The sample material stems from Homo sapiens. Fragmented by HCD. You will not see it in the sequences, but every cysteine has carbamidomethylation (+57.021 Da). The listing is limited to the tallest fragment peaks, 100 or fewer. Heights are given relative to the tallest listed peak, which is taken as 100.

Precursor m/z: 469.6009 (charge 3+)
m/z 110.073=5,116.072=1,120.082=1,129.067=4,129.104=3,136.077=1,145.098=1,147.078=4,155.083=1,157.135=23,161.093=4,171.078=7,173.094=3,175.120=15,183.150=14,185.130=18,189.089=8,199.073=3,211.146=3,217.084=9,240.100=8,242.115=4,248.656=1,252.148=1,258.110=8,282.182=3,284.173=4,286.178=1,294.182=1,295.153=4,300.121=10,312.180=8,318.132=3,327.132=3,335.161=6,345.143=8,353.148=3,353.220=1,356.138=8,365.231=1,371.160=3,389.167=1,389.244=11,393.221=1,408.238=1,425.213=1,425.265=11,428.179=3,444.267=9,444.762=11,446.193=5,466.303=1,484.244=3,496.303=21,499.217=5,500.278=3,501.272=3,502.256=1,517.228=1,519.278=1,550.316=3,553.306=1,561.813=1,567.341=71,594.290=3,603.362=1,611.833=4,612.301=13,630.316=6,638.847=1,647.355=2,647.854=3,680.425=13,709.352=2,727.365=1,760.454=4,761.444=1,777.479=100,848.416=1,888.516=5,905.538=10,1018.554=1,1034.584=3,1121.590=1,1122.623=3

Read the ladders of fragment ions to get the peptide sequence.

The precursor has m/z 469.6009 and charge 3+, which gives a neutral mass of 1405.781 Da.

The y-ion series, read from the C-terminus, with a start of 19.018 (water plus a proton):
y1 175.120: +156.102 = R
y2 312.180: +137.060 = H
y3 425.265: +113.085 = L/I
y4 496.303: +71.038 = A
y5 567.341: +71.038 = A
y6 680.425: +113.084 = L/I
y7 777.479: +97.054 = P
y8 905.538: +128.059 = Q
y9 1034.584: +129.046 = E
Difference between MH+ and the last y ion: 372.20 = a gap, not read here

b fragments, read from the N-terminus, starting with one proton (1.007):
b2 185.130: +184.123 = a gap that may be A + L/I (this step gives no order)
b3 286.178: +101.048 = T
b5 502.256: +216.078 = a gap that may be D + T, or E + S (this step gives no order)
b6 630.316: +128.060 = Q
b7 727.365: +97.049 = P

b 286.178 plus y 1034.584 differs from the neutral mass plus two protons by 87.03 = S

Reading, N- to C-terminus: [184.123 Da]TSEQPLAALHR (unresolved stretches are given as masses). Leu and Ile weigh the same, so both are written L.

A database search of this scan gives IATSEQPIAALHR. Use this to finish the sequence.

- IA: calculated 184.121, observed 184.123
The peptide's calculated mass is 1405.768 Da.

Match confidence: confident
Fragment annotation: 110.073: imm H, 145.098: AT-CO internal, 155.083: AT-H2O internal, 157.135: a(2), 161.093: TS-CO internal, 171.078: TS-H2O internal, 173.094: AT internal, 175.120: y(1), 183.150: PI-CO internal, 185.130: b(2), 189.089: TS internal, 199.073: SE-H2O internal, 211.146: PI internal, 217.084: SE internal, 240.100: EQ-H2O internal, 248.656: y(4) 2+, 258.110: EQ internal, 282.182: PIA internal, 284.173: y(5) 2+, 286.178: b(3), 295.153: y(2)-NH3, 300.121: TSE-H2O internal, 312.180: y(2), 318.132: TSE internal, 327.132: SEQ-H2O internal, 345.143: SEQ internal, 353.220: PIAA internal, 389.167: ATSE internal, 389.244: y(7) 2+, 408.238: y(3)-NH3, 425.265: y(3), 444.762: y(8)-NH3 2+, 446.193: TSEQ internal, 466.303: PIAAL internal, 484.244: b(5)-H2O, 496.303: y(4), 502.256: b(5), 550.316: y(5)-NH3, 567.341: y(5), 603.362: PIAALH internal, 611.833: y(11) 2+, 612.301: b(6)-H2O, 630.316: b(6), 638.847: y(12)-NH3 2+, 647.355: y(12) 2+, 680.425: y(6), 709.352: b(7)-H2O, 727.365: b(7), 760.454: y(7)-NH3, 777.479: y(7), 888.516: y(8)-NH3, 905.538: y(8), 1034.584: y(9)